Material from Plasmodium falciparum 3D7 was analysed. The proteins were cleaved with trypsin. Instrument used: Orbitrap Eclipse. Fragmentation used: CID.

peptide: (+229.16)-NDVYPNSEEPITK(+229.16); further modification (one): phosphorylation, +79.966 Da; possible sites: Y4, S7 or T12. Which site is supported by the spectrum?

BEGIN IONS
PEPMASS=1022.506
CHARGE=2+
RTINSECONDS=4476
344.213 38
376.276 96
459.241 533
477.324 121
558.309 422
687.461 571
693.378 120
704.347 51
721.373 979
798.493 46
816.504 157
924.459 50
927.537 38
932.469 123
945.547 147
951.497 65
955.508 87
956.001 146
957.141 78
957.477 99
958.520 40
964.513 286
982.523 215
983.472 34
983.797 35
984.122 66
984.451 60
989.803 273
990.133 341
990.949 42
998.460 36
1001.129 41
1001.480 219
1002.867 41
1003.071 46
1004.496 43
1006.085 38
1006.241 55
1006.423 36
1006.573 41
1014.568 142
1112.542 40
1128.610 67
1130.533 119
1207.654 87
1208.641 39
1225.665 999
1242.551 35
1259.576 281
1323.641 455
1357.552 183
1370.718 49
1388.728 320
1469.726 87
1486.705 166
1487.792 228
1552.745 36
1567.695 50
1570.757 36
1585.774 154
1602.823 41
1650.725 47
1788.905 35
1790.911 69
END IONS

b4 at 721.373, b6 at 932.469 and y9 at 1323.641 can be matched with the modification on S7, but not with it on Y4. For y4 at 687.461, y5 at 816.504 and b9 at 1357.552, S7 gives a match and placement on T12 gives none. The site turns out to be S7: (+229.16)-NDVYPNS(+79.97)EEPITK(+229.16).

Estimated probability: 99%
Fragment annotation: 376.276 y1 +K(+229.16) | 477.324 y2 +T | 687.461 y4 +PI | 816.504 y5 +E | 945.547 y6 +E | 1112.542 y7 +S(+79.97) | 1323.641 y9 +PN | 1486.705 y10 +Y | 1585.774 y11 +V | 344.213 b1 +(+229.16)-N | 459.241 b2 +D | 558.309 b3 +V | 721.373 b4 +Y | 932.469 b6 +PN | 1357.552 b9 +S(+79.97)EE | 1567.695 b11 +PI | 798.493 y5-18 | 927.537 y6-18 | 1014.568 y7-98 | 1128.610 y8-98 | 1225.665 y9-98 | 1388.728 y10-98 | 1487.792 y11-98 | 1602.823 y12-98 | 704.347 b4-17 | 1130.533 b8-98 | 1259.576 b9-98 | 1570.757 b12-98 | 1650.725 b12-18 | 693.378 a4